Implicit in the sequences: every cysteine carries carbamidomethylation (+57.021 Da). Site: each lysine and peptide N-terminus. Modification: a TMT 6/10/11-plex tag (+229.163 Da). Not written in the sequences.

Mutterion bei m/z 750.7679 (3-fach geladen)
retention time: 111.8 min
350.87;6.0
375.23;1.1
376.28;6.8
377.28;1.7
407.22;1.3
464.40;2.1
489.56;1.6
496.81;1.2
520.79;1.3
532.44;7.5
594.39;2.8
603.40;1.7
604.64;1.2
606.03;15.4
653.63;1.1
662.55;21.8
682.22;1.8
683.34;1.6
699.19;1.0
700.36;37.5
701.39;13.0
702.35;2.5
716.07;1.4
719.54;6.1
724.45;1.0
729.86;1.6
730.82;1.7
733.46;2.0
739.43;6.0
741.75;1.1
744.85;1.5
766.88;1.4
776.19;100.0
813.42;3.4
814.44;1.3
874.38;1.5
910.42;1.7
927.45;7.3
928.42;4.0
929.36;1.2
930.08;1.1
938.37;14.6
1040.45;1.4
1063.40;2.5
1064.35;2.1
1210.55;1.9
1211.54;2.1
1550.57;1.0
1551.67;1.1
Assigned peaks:
350.87 y4 2+
376.28 y1
377.28 y1 13C
464.40 y6 2+
532.44 b8 2+
594.39 y8 2+
606.03 b9 2+
662.55 b10 2+
700.36 y4
701.39 y4 13C
719.54 b11 2+
776.19 b12 2+
813.42 y5
814.44 y5 13C
927.45 y6
928.42 y6 13C
938.37 b15 2+
1063.40 b8
1210.55 b9
Candidates:
- ISYVQDGAFINLPNLK [0.99]
Modified residues: only the fixed ones
Elemental formula: C99[13C]8H170N22[15N]2O28
Calculated monoisotopic mass: 2249.2825 Da
Backbone bonds with an ion: 6 of 15
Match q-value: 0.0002
From protein: SLIT and NTRK-like protein 3 (Slitrk3, Q810B9)
Location: 445-460
Protein's organism: Mus musculus
Precursor neutral mass: 2249.282 Da
Order not shown by the fragments: I1-A8, P13-L15

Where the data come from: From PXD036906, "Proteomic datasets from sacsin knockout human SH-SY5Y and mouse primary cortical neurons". The biological source of the sample is Mus musculus. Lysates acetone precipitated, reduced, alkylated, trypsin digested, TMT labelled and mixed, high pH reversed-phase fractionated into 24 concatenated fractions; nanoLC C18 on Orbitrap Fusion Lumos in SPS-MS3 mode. Digested with trypsin. Frag. method: CID. Fragment tolerance: 0.5 m/z.